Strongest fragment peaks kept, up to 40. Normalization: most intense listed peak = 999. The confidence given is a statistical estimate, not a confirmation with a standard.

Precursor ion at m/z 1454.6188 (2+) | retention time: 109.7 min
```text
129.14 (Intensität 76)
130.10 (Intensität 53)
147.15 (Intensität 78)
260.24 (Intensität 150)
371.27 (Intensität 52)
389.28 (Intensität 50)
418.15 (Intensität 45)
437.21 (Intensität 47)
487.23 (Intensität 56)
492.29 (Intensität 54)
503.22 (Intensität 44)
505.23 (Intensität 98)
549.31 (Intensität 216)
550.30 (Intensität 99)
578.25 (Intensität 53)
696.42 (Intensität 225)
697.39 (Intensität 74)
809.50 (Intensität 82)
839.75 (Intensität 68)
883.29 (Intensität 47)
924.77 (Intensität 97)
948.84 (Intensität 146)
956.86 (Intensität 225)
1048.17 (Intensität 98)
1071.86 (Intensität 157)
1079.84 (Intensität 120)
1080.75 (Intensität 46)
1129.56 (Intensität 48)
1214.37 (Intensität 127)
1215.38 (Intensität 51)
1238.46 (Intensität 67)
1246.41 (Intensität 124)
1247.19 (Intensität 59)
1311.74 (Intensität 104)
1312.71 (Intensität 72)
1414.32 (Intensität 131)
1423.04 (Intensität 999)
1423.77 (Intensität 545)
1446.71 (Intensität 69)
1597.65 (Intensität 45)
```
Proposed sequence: (+42.01)-MEDSMDM(+15.99)DMSPLRPQNYLFGCELK (uncertain, 40%) or (+42.01)-MEDSMDMDM(+15.99)SPLRPQNYLFGCELK (outside chance, 30%) or (+42.01)-MEDSM(+15.99)DMDMSPLRPQNYLFGCELK (outside chance, 25%)
Species: Homo sapiens; Observed mass: 2907.223 Da
Assigned peaks under the best match:
```text
129.14 (Intensität 76) = y(1)-H2O
130.10 (Intensität 53) = unassigned
147.15 (Intensität 78) = y(1)
260.24 (Intensität 150) = y(2)
371.27 (Intensität 52) = y(3)-H2O
389.28 (Intensität 50) = y(3)
418.15 (Intensität 45) = b(3)
437.21 (Intensität 47) = unassigned
487.23 (Intensität 56) = b(4)-H2O
492.29 (Intensität 54) = y(4)
503.22 (Intensität 44) = unassigned
505.23 (Intensität 98) = b(4)
549.31 (Intensität 216) = y(5)
550.30 (Intensität 99) = y(5) 13C
578.25 (Intensität 53) = unassigned
696.42 (Intensität 225) = y(6)
697.39 (Intensität 74) = y(6) 13C
809.50 (Intensität 82) = y(7)
839.75 (Intensität 68) = y(14)++
883.29 (Intensität 47) = y(15)++
924.77 (Intensität 97) = unassigned
948.84 (Intensität 146) = y(16)++
956.86 (Intensität 225) = unassigned
1048.17 (Intensität 98) = unassigned
1071.86 (Intensität 157) = unassigned
1079.84 (Intensität 120) = y(18)++
1080.75 (Intensität 46) = unassigned
1129.56 (Intensität 48) = unassigned
1214.37 (Intensität 127) = b(10)-NH3
1215.38 (Intensität 51) = b(10)-NH3 13C
1238.46 (Intensität 67) = unassigned
1246.41 (Intensität 124) = y(21)++
1247.19 (Intensität 59) = unassigned
1311.74 (Intensität 104) = y(11)
1312.71 (Intensität 72) = y(11) 13C
1414.32 (Intensität 131) = unassigned
1423.04 (Intensität 999) = unassigned
1423.77 (Intensität 545) = unassigned
1446.71 (Intensität 69) = unassigned
1597.65 (Intensität 45) = b(13)
```

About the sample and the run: This sample is of Homo sapiens origin. Sample details: strain: HEK293T; material: cells; extract: GFP-Trap immunoprecipitate, on-bead tryptic digest. Cleaved with trypsin. Mass spectrometer Orbitrap Fusion, fragmentation HCD. Low-resolution MS/MS; allow 0.5 m/z on fragment masses.